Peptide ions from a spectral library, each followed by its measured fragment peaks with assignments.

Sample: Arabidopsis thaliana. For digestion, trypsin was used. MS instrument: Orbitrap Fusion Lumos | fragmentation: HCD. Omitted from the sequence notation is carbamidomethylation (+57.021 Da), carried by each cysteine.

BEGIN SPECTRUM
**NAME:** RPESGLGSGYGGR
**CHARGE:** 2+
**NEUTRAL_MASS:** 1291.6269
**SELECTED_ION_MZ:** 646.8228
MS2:
112.087;86 imm(R-NH3) / 129.103;136 / 136.062;55 / 136.075;121 imm(Y) / 147.112;69 / 147.301;58 / 157.109;119 y_1-H2O / 158.093;89 y_1-NH3 / 175.119;171 y_1 / 186.124;56
201.123;72 / 204.135;149 / 246.182;84 / 254.162;85 b_2 / 258.146;95 int(SGL) / 272.137;94 y_3-NH3 / 286.140;66 / 305.182;63 / 312.052;82 / 343.163;157
361.225;52 / 383.204;68 b_3 / 401.178;76 / 440.724;113 / 442.738;197 / 450.248;139 / 458.326;102 / 462.246;63 / 468.664;593 / 480.719;155
486.671;139 / 496.717;100 / 498.729;105 / 502.664;105 / 520.685;81 / 529.659;75 / 548.658;107 / 572.619;245 / 574.645;181 / 576.644;59
590.630;87 / 592.657;56 / 593.833;88 / 601.638;91 / 617.299;225 / 618.620;159 / 629.307;105 / 637.816;408 parent-H2O²⁺ / 638.311;999 parent-NH3²⁺ / 653.301;62 y_7
823.408;59 y_9 / 840.428;104 / 841.424;199 b_9 / 842.417;55 / 910.441;198 y_10 / 976.494;81 / 1004.475;106 b_10 / 1039.479;91 y_11 / 1061.500;64 b_11 / 1065.469;53
1118.525;97 b_12 / 1119.518;102 y_12-NH3 / 1136.535;371 y_12 / 1233.587;71
END SPECTRUM
ID confidence: secure

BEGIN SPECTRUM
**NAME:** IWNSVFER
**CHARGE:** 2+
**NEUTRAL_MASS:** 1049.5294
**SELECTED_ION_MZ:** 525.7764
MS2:
110.071;72 / 120.081;494 imm(F) / 129.103;175 / 130.065;88 / 130.086;80 / 132.081;67 / 136.076;157 / 141.103;418 / 147.113;118 / 159.092;170 imm(W)
175.120;280 y_1 / 177.103;291 / 178.420;64 / 187.087;85 / 187.144;117 / 199.143;51 / 199.180;51 / 201.123;54 / 204.135;119 / 205.099;98
215.139;63 / 227.176;34 / 233.165;104 / 234.124;162 / 235.108;329 / 240.134;51 / 243.133;34 / 261.157;75 / 263.103;52 / 272.176;284 a_2
288.135;63 / 300.170;104 b_2 / 304.162;65 y_2 / 306.146;65 / 317.219;68 / 328.190;113 / 427.256;52 / 446.262;52 / 451.231;110 y_3 / 466.743;49
469.734;55 / 530.330;85 / 550.293;81 / 575.312;51 / 601.367;110 / 614.315;70 / 632.331;140 / 637.331;213 y_5 / 660.390;57 / 688.390;55
702.416;126 / 732.377;53 / 734.350;142 y_6-NH3 / 745.415;96 / 748.413;54 / 751.375;999 y_6 / 753.424;62 / 788.430;76 / 789.444;582 / 790.437;88
846.456;85 / 920.424;73 y_7-NH3 / 936.515;158 / 937.455;404 y_7
END SPECTRUM
ID confidence: secure

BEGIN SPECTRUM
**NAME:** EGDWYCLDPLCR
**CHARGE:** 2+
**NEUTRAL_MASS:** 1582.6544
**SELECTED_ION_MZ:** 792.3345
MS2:
120.080;36 / 129.102;39 / 130.065;14 / 136.076;84 imm(Y) / 159.092;235 imm(W) / 169.061;21 b_2-H2O / 173.128;22 / 175.119;58 y_1 / 178.412;14 / 181.097;14
187.087;22 / 201.123;22 / 274.122;40 int(CL) / 284.087;82 b_3-H2O / 302.096;88 b_3 / 318.122;25 y_2-NH3 / 322.154;44 int(WY-CO) / 324.101;38 int(YC) / 335.149;43 y_2 / 350.149;14 int(WY)
353.178;12 / 389.149;31 int(CLD) / 420.140;48 / 442.172;169 / 452.155;34 / 460.181;69 a_4 / 465.165;13 / 470.168;113 b_4-H2O / 488.174;42 b_4 / 489.172;11
510.177;21 int(WYC) / 528.263;60 y_4-NH3 / 545.287;999 y_4 / 578.229;11 / 587.224;11 / 605.235;23 / 606.226;27 / 623.248;28 a_5 / 633.232;30 b_5-H2O / 643.292;10 y_5-NH3
651.245;29 b_5 / 660.314;162 y_5 / 773.400;160 y_6 / 774.394;42 / 916.405;24 y_7-NH3 / 933.428;523 y_7 / 1096.492;342 y_8 / 1096.762;11 / 1282.573;39 y_9
END SPECTRUM
ID confidence: secure

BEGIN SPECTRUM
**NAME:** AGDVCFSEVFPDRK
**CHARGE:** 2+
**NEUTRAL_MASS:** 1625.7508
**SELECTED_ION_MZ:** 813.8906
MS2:
120.081;213 imm(F) / 129.103;543 y_1-H2O / 130.065;195 / 130.086;266 y_1-NH3 / 136.076;574 / 147.114;521 y_1 / 158.093;240 / 173.129;199 / 175.120;999 / 202.082;94
216.098;107 a_3 / 226.120;94 / 234.144;214 / 244.094;714 b_3 / 258.145;334 / 261.127;97 / 276.157;230 / 277.117;97 / 293.114;104 / 301.116;100
303.214;188 y_2 / 315.166;277 / 318.093;115 / 321.156;358 / 337.150;93 / 338.184;778 / 346.088;331 / 355.162;532 / 357.176;308 / 383.157;257
428.215;184 / 439.222;683 / 467.227;90 / 475.129;200 / 476.131;329 / 515.294;427 y_4 / 517.172;113 / 552.304;184 / 620.272;90 / 662.364;250 y_5
761.431;230 y_6 / 795.296;365 / 795.420;86 / 852.530;496 / 890.469;256 y_7 / 908.473;392 / 949.985;95 / 950.473;201 / 965.617;199 / 977.505;598 y_8
978.521;170 / 979.520;626 / 980.504;274 / 985.489;174 / 1092.592;361 / 1124.581;477 y_9 / 1125.570;222 / 1175.630;228 / 1222.751;255 / 1239.623;113
1284.602;568 y_10 / 1285.623;352 / 1309.789;92 / 1310.789;193
END SPECTRUM
ID confidence: probable